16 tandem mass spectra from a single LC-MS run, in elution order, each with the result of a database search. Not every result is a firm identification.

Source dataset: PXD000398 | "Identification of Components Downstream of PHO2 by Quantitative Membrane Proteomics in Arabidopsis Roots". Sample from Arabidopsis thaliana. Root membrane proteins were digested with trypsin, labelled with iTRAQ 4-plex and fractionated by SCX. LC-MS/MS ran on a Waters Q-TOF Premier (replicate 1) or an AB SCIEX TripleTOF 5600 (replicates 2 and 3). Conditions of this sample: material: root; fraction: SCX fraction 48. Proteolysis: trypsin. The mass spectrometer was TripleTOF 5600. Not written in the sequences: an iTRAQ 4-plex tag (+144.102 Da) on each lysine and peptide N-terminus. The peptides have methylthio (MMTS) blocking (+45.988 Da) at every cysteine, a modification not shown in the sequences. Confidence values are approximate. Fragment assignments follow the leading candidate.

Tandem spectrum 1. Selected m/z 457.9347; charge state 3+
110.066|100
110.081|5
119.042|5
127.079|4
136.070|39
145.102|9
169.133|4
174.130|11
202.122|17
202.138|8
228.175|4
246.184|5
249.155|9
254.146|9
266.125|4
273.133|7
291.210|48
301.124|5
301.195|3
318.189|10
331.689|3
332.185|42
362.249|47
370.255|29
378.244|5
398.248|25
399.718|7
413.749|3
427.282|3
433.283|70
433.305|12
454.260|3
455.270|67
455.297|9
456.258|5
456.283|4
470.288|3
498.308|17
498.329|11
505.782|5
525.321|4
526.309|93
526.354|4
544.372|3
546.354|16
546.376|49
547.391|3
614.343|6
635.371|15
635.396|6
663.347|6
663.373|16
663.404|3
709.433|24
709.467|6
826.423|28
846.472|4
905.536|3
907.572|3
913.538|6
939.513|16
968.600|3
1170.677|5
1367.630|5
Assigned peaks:
* 291.210 = y1 +K
* 362.249 = y2 +A
* 433.283 = y3 +A
* 546.376 = y4 +L
* 709.433 = y5 +Y
* 1170.677 = y10
* 398.248 = b3 +GPV
* 455.270 = b4 +G
* 526.309 = b5 +A
* 663.373 = b6 +H
* 332.185 = b6++
* 826.423 = b7 +Y
* 939.513 = b8 +L
* 505.782 = b9++ +A
* 370.255 = a3
* 635.371 = a6
* 254.146 = internal-PVG
* 266.125 = internal-GAH
Sequence: GPVGAHYLAAK
Confidence: 99%
Mods: only the fixed ones
Chemical formula: C58[13C]6H102N16[15N]2O15
Calculated mass: 1370.7914 Da
Observed mass: 1370.782 Da

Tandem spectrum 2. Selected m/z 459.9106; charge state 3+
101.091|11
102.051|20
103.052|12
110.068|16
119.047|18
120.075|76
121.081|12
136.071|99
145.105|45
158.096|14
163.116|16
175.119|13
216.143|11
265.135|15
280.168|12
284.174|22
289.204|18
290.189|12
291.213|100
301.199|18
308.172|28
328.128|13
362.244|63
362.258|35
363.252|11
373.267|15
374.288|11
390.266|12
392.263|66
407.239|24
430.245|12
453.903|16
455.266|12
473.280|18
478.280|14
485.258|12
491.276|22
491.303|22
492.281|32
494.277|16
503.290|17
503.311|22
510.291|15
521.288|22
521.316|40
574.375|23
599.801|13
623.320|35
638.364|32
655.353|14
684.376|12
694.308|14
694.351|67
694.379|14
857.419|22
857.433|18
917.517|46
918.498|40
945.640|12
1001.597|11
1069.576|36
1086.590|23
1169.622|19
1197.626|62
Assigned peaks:
* 291.213 = y1 +K
* 392.263 = y2 +T
* 684.376 = y4 +YE
* 308.172 = b1 +Y
* 407.239 = b2 +V
* 494.277 = b3 +S
* 623.320 = b4 +E
* 694.351 = b5 +A
* 857.419 = b6 +Y
* 503.290 = y3-H2O
* 453.903 = precursor-H2O+++
Sequence: YVSEAYETK
Confidence: 99%
Mods: only the fixed ones
Chemical formula: C57[13C]6H96N12[15N]2O20
Calculated mass: 1376.7067 Da
Observed mass: 1376.710 Da

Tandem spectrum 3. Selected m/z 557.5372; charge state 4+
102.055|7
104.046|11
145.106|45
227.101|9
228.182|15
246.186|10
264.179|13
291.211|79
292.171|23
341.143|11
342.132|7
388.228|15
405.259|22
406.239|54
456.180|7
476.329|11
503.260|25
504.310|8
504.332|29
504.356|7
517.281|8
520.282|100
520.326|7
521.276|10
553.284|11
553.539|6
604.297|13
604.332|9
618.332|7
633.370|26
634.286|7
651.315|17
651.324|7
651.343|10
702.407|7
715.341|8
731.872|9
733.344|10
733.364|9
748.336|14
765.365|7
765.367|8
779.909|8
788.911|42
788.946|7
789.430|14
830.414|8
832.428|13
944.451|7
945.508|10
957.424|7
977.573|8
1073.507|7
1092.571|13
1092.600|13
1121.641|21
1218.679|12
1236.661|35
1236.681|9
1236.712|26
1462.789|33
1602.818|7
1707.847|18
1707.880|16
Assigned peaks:
* 291.211 = y1 +K
* 406.239 = y2 +D
* 520.282 = y3 +N
* 651.324 = y4 +M
* 765.367 = y5 +N
* 405.259 = b2 +FL
* 504.332 = b3 +V
* 633.370 = b4 +E
* 1121.641 = b7 +SEK
* 1236.681 = b8 +D
* 1462.789 = b10 +PE
* 788.911 = b11++ +N
* 1707.847 = b12 +M
* 388.228 = y2-H2O
* 503.260 = y3-NH3
* 748.336 = y5-NH3
* 702.407 = b5-H2O
* 1218.679 = b8-H2O
* 779.909 = b11-H2O++
* 264.179 = a1
* 476.329 = a3
* 553.284 = precursor-NH3++++
* 227.101 = internal-PE
* 341.143 = internal-PEN
* 102.055 = E immonium
* 553.539 = precursor-NH3++++ iso1
Sequence: FLVESEKDPENMNDK
Confidence: 99%
Mods: only the fixed ones
Chemical formula: C88[13C]9H155N22[15N]3O32S
Calculated mass: 2226.1204 Da
Observed mass: 2226.120 Da

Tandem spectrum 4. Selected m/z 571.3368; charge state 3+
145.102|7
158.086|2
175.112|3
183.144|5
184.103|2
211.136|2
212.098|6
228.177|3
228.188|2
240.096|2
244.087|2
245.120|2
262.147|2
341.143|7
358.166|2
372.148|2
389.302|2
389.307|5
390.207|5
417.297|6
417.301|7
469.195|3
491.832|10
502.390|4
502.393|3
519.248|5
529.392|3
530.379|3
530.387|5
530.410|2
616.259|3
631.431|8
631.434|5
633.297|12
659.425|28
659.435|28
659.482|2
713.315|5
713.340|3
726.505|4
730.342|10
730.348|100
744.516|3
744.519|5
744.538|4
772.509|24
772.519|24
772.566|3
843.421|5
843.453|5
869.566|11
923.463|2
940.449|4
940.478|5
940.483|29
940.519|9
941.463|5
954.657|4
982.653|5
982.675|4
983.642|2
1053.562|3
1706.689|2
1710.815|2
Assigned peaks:
* 262.147 = y2 +SR
* 390.207 = y3 +Q
* 519.248 = y4 +E
* 633.297 = y5 +N
* 730.348 = y6 +P
* 843.421 = y7 +L
* 940.483 = y8 +P
* 1053.562 = y9 +I
* 417.301 = b1 +K
* 530.387 = b2 +I
* 659.435 = b3 +E
* 772.519 = b4 +I
* 869.566 = b5 +P
* 982.653 = b6 +L
* 491.832 = b6++
* 245.120 = y2-NH3
* 616.259 = y5-NH3
* 713.315 = y6-NH3
* 923.463 = y8-NH3
* 389.307 = a1
* 502.393 = a2
* 631.434 = a3
* 744.519 = a4
* 954.657 = a6
* 341.143 = internal-PNE
* 372.148 = internal-NEQ
Sequence: KIEIPLPNEQSR
Confidence: 99%
Mods: only the fixed ones
Chemical formula: C70[13C]6H130N20[15N]2O22
Calculated mass: 1710.9872 Da
Observed mass: 1710.989 Da

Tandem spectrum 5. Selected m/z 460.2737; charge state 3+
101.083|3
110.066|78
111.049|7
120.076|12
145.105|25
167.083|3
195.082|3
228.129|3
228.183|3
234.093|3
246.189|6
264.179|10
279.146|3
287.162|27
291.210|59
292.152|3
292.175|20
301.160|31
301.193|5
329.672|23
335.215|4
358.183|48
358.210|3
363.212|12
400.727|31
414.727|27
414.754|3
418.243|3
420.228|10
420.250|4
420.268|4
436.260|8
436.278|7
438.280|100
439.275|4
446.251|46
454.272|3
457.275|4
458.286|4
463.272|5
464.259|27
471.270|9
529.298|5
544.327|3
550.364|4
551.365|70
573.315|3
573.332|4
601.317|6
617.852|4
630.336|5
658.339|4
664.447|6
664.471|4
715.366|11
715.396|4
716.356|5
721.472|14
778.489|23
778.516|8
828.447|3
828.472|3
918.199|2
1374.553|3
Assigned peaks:
* 291.210 = y1 +K
* 664.471 = y3 +TK
* 721.472 = y4 +G
* 778.516 = y5 +G
* 601.317 = b4
* 658.339 = b5 +G
* 715.366 = b6 +G
* 573.332 = y8-H2O++
* 454.272 = precursor-H2O+++
Sequence: AAWQGGTKK
Confidence: 90%
Mods: only the fixed ones
Chemical formula: C54[13C]9H103N16[15N]3O15
Calculated mass: 1377.8094 Da
Observed mass: 1377.799 Da

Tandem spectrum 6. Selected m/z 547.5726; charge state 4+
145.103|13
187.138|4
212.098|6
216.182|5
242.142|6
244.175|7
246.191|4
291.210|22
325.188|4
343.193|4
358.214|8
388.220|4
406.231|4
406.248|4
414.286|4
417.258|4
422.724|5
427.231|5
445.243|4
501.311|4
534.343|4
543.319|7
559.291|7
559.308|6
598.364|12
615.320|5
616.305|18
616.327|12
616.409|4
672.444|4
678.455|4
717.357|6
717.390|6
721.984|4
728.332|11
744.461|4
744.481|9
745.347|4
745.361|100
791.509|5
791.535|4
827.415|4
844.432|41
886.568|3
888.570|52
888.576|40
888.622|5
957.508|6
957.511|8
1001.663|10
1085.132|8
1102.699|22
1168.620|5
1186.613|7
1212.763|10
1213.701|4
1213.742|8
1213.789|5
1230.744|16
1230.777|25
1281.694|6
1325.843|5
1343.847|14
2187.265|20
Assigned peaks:
* 291.210 = y1 +K
* 406.248 = y2 +D
* 791.535 = y4 +LK
* 888.576 = y5 +P
* 1001.663 = y6 +I
* 1102.699 = y7 +T
* 1230.777 = y8 +Q
* 1343.847 = y9 +L
* 244.175 = b1 +V
* 358.214 = b2 +N
* 559.291 = b4 +SN
* 616.327 = b5 +G
* 745.361 = b6 +E
* 844.432 = b7 +V
* 957.511 = b8 +L
* 1186.613 = b10 +QT
* 1212.763 = y8-H2O
* 1213.742 = y8-NH3
* 1325.843 = y9-H2O
* 728.332 = b6-NH3
* 827.415 = b7-NH3
* 1168.620 = b10-H2O
* 1281.694 = b11-H2O
* 216.182 = a1
* 417.258 = a3
* 543.319 = precursor-NH3++++
* 2187.265 = precursor
* 501.311 = internal-LKD
* 598.364 = internal-PLKD
Sequence: VNSNGEVLQTIPLKDK
Confidence: 99%
Mods: only the fixed ones
Chemical formula: C88[13C]9H167N24[15N]3O29
Calculated mass: 2186.2636 Da
Observed mass: 2186.261 Da

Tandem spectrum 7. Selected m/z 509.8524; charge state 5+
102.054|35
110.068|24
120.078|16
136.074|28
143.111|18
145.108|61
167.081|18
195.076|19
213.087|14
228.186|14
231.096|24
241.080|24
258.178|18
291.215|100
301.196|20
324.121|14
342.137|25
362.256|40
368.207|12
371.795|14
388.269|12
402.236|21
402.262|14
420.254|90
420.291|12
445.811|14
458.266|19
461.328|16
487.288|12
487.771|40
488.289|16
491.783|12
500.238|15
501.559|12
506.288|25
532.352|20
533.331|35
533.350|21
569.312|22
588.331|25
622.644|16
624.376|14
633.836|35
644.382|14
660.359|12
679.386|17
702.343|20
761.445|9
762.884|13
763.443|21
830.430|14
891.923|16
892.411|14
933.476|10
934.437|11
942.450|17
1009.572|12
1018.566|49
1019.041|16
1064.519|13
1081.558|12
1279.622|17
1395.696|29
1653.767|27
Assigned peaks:
* 291.215 = y1 +K
* 420.254 = y2 +E
* 533.350 = y3 +L
* 763.443 = y5 +TE
* 1279.622 = y9
* 458.266 = b3 +LAE
* 702.343 = b5 +ED
* 487.771 = b6++ +K
* 569.312 = b7++ +Y
* 633.836 = b8++ +E
* 1395.696 = b9 +E
* 762.884 = b10++ +E
* 1653.767 = b11 +E
* 891.923 = b12++ +E
* 942.450 = b13++ +T
* 644.382 = y4-H2O
* 136.074 = Y immonium
Sequence: LAEEDKYEEEEETELEK
Confidence: 99%
Mods: only the fixed ones
Chemical formula: C101[13C]9H173N22[15N]3O43
Calculated mass: 2544.2332 Da
Observed mass: 2544.226 Da

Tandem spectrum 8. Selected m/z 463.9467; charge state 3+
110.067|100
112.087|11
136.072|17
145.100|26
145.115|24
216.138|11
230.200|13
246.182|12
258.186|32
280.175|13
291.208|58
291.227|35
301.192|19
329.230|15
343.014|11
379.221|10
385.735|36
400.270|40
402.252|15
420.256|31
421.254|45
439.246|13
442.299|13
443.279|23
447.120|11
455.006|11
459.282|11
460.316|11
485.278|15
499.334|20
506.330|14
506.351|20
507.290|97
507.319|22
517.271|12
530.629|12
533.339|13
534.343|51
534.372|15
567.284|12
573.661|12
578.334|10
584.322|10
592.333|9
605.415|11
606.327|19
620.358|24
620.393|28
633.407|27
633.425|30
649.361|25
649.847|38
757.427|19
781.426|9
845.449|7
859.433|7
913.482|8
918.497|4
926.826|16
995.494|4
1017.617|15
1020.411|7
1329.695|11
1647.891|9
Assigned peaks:
* 420.256 = y2 +EK
* 507.290 = y3 +S
* 757.427 = y5 +HL
* 379.221 = y5++
* 421.254 = b2 +LY
* 534.343 = b3 +I
* 633.407 = b4 +V
* 385.735 = b5++ +H
* 402.252 = y2-H2O
* 230.200 = a1
* 506.351 = a3
* 605.415 = a4
Sequence: LYIVHLSEK
Confidence: 99%
Mods: only the fixed ones
Chemical formula: C60[13C]6H108N14[15N]2O16
Calculated mass: 1388.8271 Da
Observed mass: 1388.818 Da

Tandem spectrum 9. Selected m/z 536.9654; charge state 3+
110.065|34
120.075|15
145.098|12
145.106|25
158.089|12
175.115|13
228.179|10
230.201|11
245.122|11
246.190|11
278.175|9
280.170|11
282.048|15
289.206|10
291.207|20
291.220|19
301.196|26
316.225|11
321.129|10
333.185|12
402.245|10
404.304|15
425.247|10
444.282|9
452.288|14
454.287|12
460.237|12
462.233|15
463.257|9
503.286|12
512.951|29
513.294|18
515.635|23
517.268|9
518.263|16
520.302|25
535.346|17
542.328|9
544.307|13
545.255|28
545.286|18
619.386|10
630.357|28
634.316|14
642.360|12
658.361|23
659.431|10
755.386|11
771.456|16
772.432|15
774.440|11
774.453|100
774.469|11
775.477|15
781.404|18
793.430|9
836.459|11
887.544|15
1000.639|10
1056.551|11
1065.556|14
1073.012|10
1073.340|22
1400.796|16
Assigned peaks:
* 333.185 = y3 +ASR
* 462.233 = y4 +E
* 659.431 = b3 +LKE
* 774.453 = b4 +D
* 887.544 = b5 +I
* 444.282 = b5++
* 1000.639 = b6 +L
* 245.122 = y2-NH3
* 230.201 = a1
* 515.635 = precursor-CH4SO+++
Sequence: LKEDILM[Oxidation]EASR
Confidence: 99%
Mods: oxidation on M7
Chemical formula: C63[13C]6H121N17[15N]2O22S
Calculated mass: 1607.8796 Da
Observed mass: 1607.874 Da

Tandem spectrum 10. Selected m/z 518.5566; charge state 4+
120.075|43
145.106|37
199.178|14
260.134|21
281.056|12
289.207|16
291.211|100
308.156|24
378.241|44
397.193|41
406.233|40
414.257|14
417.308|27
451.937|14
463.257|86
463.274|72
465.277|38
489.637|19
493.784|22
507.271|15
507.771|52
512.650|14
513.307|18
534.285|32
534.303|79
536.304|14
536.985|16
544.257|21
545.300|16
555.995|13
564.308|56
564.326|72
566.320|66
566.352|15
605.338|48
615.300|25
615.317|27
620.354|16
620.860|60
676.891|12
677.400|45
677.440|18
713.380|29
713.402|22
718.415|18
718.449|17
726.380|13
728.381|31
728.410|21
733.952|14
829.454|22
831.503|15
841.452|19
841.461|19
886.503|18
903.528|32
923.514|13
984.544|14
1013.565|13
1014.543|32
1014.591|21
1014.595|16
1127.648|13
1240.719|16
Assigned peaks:
* 291.211 = y1 +K
* 463.257 = y3 +GD
* 534.303 = y4 +A
* 605.338 = y5 +A
* 718.415 = y6 +L
* 831.503 = y7 +I
* 417.308 = b1 +K
* 829.454 = b5
* 886.503 = b6 +G
* 1014.543 = b7 +Q
* 507.771 = b7++
* 1127.648 = b8 +L
* 564.326 = b8++
* 1240.719 = b9 +I
* 620.860 = b9++
* 677.400 = b10++ +I
* 733.952 = b11++ +L
* 406.233 = b5-H2O++
Sequence: KPAEDGQLIILAAGDK
Confidence: 99%
Mods: only the fixed ones
Chemical formula: C84[13C]9H159N22[15N]3O27
Calculated mass: 2070.2050 Da
Observed mass: 2070.197 Da

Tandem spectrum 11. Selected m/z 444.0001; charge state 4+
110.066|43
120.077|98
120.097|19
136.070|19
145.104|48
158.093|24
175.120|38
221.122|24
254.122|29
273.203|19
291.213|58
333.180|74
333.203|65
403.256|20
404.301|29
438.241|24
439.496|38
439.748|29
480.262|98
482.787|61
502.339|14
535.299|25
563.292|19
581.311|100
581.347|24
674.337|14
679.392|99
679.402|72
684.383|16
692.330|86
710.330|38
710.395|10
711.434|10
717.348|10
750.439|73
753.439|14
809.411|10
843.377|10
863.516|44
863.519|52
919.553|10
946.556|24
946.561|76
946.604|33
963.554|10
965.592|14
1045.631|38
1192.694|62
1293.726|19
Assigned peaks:
* 175.120 = y1 +R
* 480.262 = y4 +FGT
* 581.311 = y5 +T
* 809.411 = y7 +VE
* 679.402 = b3 +KFD
* 750.439 = b4 +A
* 863.519 = b5 +L
* 482.787 = b6++ +T
* 1192.694 = b8 +VE
* 1293.726 = b9 +T
* 158.093 = y1-NH3
* 563.292 = y5-H2O
* 692.330 = y6-H2O
* 946.561 = b6-H2O
* 1045.631 = b7-H2O
* 439.496 = precursor-H2O++++
* 439.748 = precursor-NH3++++
Sequence: KFDALTVETFGTR
Confidence: 99%
Mods: only the fixed ones
Chemical formula: C75[13C]6H129N19[15N]2O23
Calculated mass: 1771.9712 Da
Observed mass: 1771.971 Da

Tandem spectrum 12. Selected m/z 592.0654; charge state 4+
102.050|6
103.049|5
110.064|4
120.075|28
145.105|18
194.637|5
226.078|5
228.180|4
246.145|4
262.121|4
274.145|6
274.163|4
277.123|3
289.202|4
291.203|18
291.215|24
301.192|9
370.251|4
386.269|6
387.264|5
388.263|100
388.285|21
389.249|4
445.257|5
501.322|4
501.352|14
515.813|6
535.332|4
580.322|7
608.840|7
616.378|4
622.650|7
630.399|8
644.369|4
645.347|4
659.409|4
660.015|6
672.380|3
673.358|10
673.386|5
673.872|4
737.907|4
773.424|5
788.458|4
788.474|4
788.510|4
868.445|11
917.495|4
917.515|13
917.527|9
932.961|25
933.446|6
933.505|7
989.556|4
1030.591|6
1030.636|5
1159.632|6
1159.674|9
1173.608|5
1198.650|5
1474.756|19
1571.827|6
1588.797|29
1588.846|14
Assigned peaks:
* 291.215 = y1 +K
* 388.263 = y2 +P
* 194.637 = y2++
* 501.352 = y3 +I
* 630.399 = y4 +E
* 788.474 = b4
* 917.515 = b5 +E
* 1030.591 = b6 +I
* 515.813 = b6++
* 1159.632 = b7 +E
* 580.322 = b7++
* 608.840 = b8++ +G
* 673.358 = b9++ +E
* 1474.756 = b10 +E
* 1588.797 = b11 +N
* 868.445 = b12++ +F
* 932.961 = b13++ +E
* 1198.650 = b8-H2O
Sequence: EIKEEIEGEENFEIPK
Confidence: 99%
Mods: only the fixed ones
Chemical formula: C97[13C]9H169N22[15N]3O35
Calculated mass: 2364.2426 Da
Observed mass: 2364.232 Da

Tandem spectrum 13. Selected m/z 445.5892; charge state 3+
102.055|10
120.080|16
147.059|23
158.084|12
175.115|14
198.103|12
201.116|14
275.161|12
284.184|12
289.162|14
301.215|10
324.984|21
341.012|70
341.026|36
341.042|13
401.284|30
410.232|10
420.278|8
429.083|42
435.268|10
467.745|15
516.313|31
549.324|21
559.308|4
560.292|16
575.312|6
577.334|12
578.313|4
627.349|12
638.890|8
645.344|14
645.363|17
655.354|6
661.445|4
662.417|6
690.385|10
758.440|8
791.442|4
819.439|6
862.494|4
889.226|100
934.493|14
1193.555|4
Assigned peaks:
* 401.284 = y3 +LLR
* 516.313 = y4 +D
* 645.363 = y5 +E
* 758.440 = y6 +L
* 301.215 = b1 +R
* 289.162 = b3++ +FE
* 819.439 = b5 +LE
* 410.232 = b5++
* 934.493 = b6 +D
* 467.745 = b6++
* 627.349 = y5-H2O
* 559.308 = b3-H2O
* 560.292 = b3-NH3
* 420.278 = a2
* 549.324 = a3
* 102.055 = E immonium
* 120.080 = F immonium
Sequence: RFELEDLLR
Confidence: 99%
Mods: only the fixed ones
Chemical formula: C57[13C]3H99N16[15N]O17
Calculated mass: 1333.7476 Da
Observed mass: 1333.746 Da

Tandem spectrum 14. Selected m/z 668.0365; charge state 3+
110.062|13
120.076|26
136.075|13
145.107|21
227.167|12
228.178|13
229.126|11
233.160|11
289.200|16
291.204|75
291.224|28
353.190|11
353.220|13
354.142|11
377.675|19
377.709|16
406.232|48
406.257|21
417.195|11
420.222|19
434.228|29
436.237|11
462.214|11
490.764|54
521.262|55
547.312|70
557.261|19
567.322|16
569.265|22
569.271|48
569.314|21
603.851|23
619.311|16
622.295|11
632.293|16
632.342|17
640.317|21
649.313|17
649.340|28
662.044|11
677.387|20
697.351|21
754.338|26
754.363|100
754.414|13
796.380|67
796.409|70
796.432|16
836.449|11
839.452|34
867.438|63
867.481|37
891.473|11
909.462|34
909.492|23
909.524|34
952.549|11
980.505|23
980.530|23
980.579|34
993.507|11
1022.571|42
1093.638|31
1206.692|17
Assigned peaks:
* 521.262 = y3 +DDK
* 649.340 = y4 +Q
* 796.409 = y5 +F
* 909.492 = y6 +L
* 1022.571 = y7 +L
* 569.271 = b4
* 640.317 = b5 +A
* 697.351 = b6 +G
* 754.363 = b7 +G
* 867.438 = b8 +I
* 434.228 = b8++
* 980.530 = b9 +I
* 490.764 = b9++
* 547.312 = b10++ +L
* 1206.692 = b11 +L
* 603.851 = b11++
* 677.387 = b12++ +F
* 632.293 = y4-NH3
* 891.473 = y6-H2O
* 436.237 = b3-H2O
* 622.295 = b5-H2O
* 839.452 = a8
* 354.142 = internal-HTD
Sequence: AHTDAGGIILLFQDDK
Confidence: 50%
Close rivals: AHTDAGGLILLFQDDK, probability 50%
These differ only by I and L, which have the same mass.
Observed mass: 2001.088 Da

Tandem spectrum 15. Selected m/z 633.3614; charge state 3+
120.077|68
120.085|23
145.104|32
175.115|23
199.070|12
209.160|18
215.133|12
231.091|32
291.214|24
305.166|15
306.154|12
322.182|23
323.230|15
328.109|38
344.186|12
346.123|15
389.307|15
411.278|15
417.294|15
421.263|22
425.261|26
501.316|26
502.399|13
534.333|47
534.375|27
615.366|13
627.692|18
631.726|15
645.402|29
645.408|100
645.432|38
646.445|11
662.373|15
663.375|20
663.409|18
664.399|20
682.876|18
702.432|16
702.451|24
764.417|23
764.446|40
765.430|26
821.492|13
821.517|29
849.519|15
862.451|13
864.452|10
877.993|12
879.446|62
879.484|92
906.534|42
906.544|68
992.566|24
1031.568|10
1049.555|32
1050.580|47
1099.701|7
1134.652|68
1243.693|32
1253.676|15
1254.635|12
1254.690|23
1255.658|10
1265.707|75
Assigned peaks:
* 322.182 = y2 +FR
* 421.263 = y3 +V
* 534.333 = y4 +I
* 663.375 = y5 +E
* 764.417 = y6 +T
* 879.446 = y7 +D
* 1049.555 = y9 +GL
* 1253.676 = y11 +GF
* 209.160 = b1++ +K
* 645.408 = b3 +ID
* 702.432 = b4 +G
* 849.519 = b5 +F
* 425.261 = b5++
* 906.534 = b6 +G
* 1134.652 = b8 +LD
* 682.876 = b10++ +TE
* 305.166 = y2-NH3
* 1031.568 = y9-H2O
* 389.307 = a1
* 502.399 = a2
* 821.517 = a5
* 627.692 = precursor-NH3+++
* 346.123 = internal-DTE
Sequence: KIDGFGLDTEIVFR
Confidence: 99%
Mods: only the fixed ones
Chemical formula: C82[13C]6H140N20[15N]2O24
Calculated mass: 1897.0553 Da
Observed mass: 1897.062 Da

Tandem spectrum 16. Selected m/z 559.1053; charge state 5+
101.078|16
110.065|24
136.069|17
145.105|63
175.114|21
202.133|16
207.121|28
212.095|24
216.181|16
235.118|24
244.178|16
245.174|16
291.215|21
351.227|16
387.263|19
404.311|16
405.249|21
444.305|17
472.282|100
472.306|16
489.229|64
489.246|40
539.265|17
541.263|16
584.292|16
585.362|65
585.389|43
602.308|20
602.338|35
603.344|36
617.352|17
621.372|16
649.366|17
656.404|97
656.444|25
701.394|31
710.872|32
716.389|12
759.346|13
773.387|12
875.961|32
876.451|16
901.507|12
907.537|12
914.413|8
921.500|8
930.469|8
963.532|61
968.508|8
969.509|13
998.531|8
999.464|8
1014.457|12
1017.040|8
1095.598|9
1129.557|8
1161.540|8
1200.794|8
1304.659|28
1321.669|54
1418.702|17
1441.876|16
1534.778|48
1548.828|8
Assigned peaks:
* 175.114 = y1 +R
* 387.263 = y3 +IV
* 621.372 = y5 +PH
* 963.532 = y8 +PNM
* 1321.669 = y11 +SDR
* 710.872 = y12++ +V
* 1534.778 = y13 +N
* 968.508 = y17++
* 244.178 = b1 +V
* 472.282 = b3 +VE
* 585.362 = b4 +L
* 656.404 = b5 +A
* 1304.659 = y11-NH3
* 216.181 = a1
Sequence: VVELALSSVSQNVSDRPNMPHIVR
Confidence: 90%
Mods: only the fixed ones
Chemical formula: C117[13C]3H203N36[15N]O37S
Calculated mass: 2790.4932 Da
Observed mass: 2790.490 Da